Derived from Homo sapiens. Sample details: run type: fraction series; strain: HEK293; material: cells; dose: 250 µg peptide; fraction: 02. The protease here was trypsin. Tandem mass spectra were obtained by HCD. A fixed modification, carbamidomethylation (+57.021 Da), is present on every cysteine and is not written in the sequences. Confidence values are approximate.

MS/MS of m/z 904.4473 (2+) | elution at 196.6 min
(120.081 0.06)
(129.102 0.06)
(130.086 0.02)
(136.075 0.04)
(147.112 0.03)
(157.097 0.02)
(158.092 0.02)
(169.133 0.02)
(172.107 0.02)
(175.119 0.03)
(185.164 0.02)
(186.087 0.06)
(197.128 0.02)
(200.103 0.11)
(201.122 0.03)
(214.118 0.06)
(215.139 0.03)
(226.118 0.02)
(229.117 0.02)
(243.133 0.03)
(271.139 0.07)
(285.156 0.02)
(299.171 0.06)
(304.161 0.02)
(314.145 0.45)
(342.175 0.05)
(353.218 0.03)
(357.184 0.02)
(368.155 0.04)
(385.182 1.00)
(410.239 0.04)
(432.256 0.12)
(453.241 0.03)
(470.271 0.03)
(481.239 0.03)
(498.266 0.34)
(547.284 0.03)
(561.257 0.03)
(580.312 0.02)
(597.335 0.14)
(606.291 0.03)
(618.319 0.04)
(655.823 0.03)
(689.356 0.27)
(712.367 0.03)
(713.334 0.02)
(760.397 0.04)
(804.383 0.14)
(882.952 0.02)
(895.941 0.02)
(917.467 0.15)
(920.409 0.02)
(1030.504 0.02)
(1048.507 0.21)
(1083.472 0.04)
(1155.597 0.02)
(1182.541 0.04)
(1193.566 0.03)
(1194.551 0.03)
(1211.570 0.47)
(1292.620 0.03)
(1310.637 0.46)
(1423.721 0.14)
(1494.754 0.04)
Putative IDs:
1. [Carbamyl]-GVNAIVYMIDAADREK, probability 0.99
Mass error: -7.4 ppm | Protein match: ADP-ribosylation factor-like protein 8B (ARL8B, Q9NVJ2) | Residues: 88-103 | Organism: Homo sapiens | Residues the ladder does not order: G1-V2, R14-E15
Assigned peaks:
147.11	y1
432.26	y3
547.28	y4
618.32	y5
689.36	y6
804.38	y7
917.47	y8
1048.51	y9
1211.57	y10
606.29	y10++
1310.64	y11
655.82	y11++
1423.72	y12
712.37	y12++
1494.75	y13
200.10	b2
314.15	b3
385.18	b4
498.27	b5
597.34	b6
760.40	b7
129.10	y1-H2O
130.09	y1-NH3
1030.50	y9-H2O
1193.57	y10-H2O
1194.55	y10-NH3
1292.62	y11-H2O
368.16	b4-NH3
481.24	b5-NH3
580.31	b6-NH3
172.11	a2
357.18	a4
470.27	a5
895.94	p-NH3++
158.09	NA-CO internal
186.09	NA internal
201.12	ID-CO internal
214.12	VN internal
229.12	ID internal
285.16	VNA internal
299.17	NAI internal
136.08	immonium Y